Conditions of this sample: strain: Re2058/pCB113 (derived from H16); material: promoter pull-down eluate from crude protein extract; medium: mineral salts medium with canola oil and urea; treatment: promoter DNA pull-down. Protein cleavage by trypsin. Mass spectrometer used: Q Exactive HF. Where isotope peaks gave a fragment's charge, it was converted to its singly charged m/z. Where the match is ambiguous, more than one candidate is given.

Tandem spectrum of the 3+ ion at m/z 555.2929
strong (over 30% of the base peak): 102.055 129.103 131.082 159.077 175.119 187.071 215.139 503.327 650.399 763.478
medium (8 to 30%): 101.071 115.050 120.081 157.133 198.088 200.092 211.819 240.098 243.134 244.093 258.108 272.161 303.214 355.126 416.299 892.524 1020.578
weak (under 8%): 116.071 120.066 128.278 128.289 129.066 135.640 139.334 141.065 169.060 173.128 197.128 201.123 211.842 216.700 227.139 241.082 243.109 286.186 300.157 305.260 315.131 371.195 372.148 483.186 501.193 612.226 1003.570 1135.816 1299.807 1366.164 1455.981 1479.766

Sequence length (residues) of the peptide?
It contains 15 residues.

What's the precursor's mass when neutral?
Evaluating 3 × (m/z − 1.00728) gives 1662.857 Da.

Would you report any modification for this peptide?
No, none to report.

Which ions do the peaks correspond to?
{"imm(Q)": 101.07, "imm(E)": 102.06, "int(GG)": 115.05, "imm(F)": 120.08, "a_2": 131.08, "b_2-H2O": 141.07, "b_2": 159.08, "int(EG-H2O)": 169.06, "int(SI-CO)": 173.13, "y_1": 175.12, "int(EG)": 187.07, "int(SI)": 201.12, "int(IE-CO)": 215.14, "int(EQ-H2O)": 240.10, "int(IE)": 243.13, "int(EGG)": 244.09, "int(EQ)": 258.11, "b_3": 272.16, "y_2-NH3": 286.19, "int(IEG)": 300.16, "y_2": 303.21, "int(GEQ)": 315.13, "int(QEI)": 371.20, "int(GGEQ)": 372.15, "y_3": 416.30, "y_4": 503.33, "y_5": 650.40, "y_6": 763.48, "y_7": 892.52, "y_8": 1020.58}

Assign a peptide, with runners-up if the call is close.
1. SAIEGGEQEIFSIKR 0.99

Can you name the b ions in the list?
b2 and b3.

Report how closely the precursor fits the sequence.
Error in ppm: -0.5 (calculated m/z 555.2932).